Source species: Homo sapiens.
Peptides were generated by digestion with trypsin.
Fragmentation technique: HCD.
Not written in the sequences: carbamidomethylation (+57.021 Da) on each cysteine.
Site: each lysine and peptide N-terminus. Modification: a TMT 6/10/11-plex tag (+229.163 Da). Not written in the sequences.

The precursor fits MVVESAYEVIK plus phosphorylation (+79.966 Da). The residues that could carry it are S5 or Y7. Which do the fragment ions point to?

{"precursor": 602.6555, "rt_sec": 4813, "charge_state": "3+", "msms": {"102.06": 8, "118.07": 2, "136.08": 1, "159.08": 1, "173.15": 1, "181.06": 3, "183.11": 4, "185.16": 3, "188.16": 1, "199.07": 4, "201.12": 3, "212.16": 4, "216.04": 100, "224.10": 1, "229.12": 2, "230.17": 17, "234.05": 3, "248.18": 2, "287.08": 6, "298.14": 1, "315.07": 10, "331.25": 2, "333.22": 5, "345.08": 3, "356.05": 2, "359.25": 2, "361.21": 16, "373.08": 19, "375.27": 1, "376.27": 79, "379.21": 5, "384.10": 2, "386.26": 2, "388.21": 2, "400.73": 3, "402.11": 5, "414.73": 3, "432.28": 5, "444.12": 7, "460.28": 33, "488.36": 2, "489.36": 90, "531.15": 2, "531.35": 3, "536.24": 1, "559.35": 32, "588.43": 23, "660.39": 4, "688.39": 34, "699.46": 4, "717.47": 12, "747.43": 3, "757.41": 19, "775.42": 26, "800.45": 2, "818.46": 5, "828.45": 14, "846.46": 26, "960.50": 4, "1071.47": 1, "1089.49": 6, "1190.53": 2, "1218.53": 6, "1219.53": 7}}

The modified residue is Y7: MVVESAY[+79.9663]EVIK. b5 at 775.42, b6 at 846.46 and y5 at 960.50 can be explained by Y7 but not by S5.

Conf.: confident
Assignments: 102.06 is E immonium, 136.08 is Y immonium, 159.08 is internal SA, 201.12 is internal VE-CO, 216.04 is Y(ph) immonium, 229.12 is internal VE, 230.17 is whole tag, 287.08 is internal AY[+79.9663]-CO, 315.07 is internal AY[+79.9663], 333.22 is a1, 345.08 is internal Y[+79.9663]E-CO, 359.25 is y1-NH3, 361.21 is b1, 373.08 is internal Y[+79.9663]E, 376.27 is y1, 384.10 is internal SAY[+79.9663]-H2O, 402.11 is internal SAY[+79.9663], 432.28 is a2, 444.12 is internal AY[+79.9663]E, 460.28 is b2, 489.36 is y2, 531.15 is internal ESAY[+79.9663], 531.35 is a3, 559.35 is b3, 588.43 is y3, 660.39 is a4, 688.39 is b4, 699.46 is y4-H2O, 717.47 is y4, 747.43 is a5, 757.41 is b5-H2O, 775.42 is b5, 818.46 is a6, 828.45 is b6-H2O, 846.46 is b6, 960.50 is y5, 1071.47 is b7-H2O, 1089.49 is b7, 1190.53 is a8, 1218.53 is b8, 1219.53 is b8 M+1